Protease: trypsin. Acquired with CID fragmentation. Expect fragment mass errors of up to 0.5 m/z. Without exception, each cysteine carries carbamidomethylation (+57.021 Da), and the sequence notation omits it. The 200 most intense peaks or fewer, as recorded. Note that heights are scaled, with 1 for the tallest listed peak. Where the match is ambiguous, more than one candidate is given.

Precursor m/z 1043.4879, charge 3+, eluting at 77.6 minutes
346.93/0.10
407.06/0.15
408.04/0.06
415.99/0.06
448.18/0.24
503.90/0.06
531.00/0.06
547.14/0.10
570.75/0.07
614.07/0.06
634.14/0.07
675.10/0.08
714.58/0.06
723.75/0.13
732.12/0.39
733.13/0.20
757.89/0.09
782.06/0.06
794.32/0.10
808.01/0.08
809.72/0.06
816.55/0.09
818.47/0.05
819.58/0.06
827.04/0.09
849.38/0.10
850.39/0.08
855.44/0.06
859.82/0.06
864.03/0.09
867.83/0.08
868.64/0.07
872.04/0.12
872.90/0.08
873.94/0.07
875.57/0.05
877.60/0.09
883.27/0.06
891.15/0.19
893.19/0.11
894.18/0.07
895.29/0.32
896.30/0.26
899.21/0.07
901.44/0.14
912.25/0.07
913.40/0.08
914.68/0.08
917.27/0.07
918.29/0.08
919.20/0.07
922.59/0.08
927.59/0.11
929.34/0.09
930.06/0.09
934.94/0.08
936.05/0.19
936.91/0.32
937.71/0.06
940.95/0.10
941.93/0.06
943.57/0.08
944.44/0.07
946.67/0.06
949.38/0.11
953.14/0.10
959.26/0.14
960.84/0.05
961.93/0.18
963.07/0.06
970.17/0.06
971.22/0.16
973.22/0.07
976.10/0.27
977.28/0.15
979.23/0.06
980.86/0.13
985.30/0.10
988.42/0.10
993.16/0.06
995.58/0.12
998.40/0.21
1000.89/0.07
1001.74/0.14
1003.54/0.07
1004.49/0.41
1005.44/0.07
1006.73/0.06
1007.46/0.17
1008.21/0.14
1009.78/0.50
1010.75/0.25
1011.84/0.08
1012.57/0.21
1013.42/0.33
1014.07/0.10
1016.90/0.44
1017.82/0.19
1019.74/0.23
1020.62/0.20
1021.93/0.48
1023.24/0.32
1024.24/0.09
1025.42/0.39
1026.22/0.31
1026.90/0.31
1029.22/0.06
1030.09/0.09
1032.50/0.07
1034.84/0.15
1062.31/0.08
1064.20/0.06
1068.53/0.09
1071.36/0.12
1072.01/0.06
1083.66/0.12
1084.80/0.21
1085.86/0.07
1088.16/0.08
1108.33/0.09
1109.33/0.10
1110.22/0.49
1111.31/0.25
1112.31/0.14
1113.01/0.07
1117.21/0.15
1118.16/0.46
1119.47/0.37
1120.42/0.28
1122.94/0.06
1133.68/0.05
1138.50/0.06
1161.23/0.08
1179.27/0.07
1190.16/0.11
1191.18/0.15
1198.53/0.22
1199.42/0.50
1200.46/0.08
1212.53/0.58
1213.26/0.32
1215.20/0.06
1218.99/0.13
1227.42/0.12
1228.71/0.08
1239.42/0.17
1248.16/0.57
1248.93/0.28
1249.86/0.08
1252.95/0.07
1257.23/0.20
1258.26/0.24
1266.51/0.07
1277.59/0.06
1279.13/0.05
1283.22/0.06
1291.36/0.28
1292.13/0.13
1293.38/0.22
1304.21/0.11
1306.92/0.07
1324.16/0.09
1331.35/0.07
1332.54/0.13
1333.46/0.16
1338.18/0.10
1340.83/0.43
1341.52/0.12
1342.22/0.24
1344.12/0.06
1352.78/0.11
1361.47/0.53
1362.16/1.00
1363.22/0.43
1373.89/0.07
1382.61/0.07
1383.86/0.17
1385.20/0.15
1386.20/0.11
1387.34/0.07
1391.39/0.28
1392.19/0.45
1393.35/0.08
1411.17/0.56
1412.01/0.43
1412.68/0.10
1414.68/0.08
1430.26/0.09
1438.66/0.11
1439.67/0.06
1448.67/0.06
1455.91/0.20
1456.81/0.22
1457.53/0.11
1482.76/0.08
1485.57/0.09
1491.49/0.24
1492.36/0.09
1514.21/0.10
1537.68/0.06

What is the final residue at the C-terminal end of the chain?
Residue: lysine (K).

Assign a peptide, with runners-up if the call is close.
CFVGGLAWATDDHALEGAFSQYGQVTEAK
Match confidence: 0.99

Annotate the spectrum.
346.93 y3 | 407.06 b3 | 408.04 b3 isotope | 448.18 y4 or y8++ | 547.14 y5 | 634.14 b6 | 675.10 y6 | 732.12 y7 | 733.13 y7 isotope | 757.89 y14++ | 891.15 b8 | 895.29 y8 | 918.29 y17++ | 936.91 b18++ | 1009.78 b19++ | 1023.24 y9 | 1024.24 y9 isotope | 1110.22 y10 | 1111.31 y10 isotope | 1117.21 b21++ | 1119.47 y21++ | 1199.42 b22++ | 1212.53 y22++ | 1227.42 b23++ | 1248.16 y23++ | 1257.23 y11 | 1291.36 b24++ | 1293.38 b12 | 1340.83 b25++ | 1361.47 y26++ | 1391.39 b26++ | 1411.17 y27++ | 1430.26 b13 | 1455.91 b27++ | 1491.49 b28++

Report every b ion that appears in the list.
b3, b6, b8, b12, b13, b18, b19, b21, b22, b23, b24, b25, b26, b27 and b28.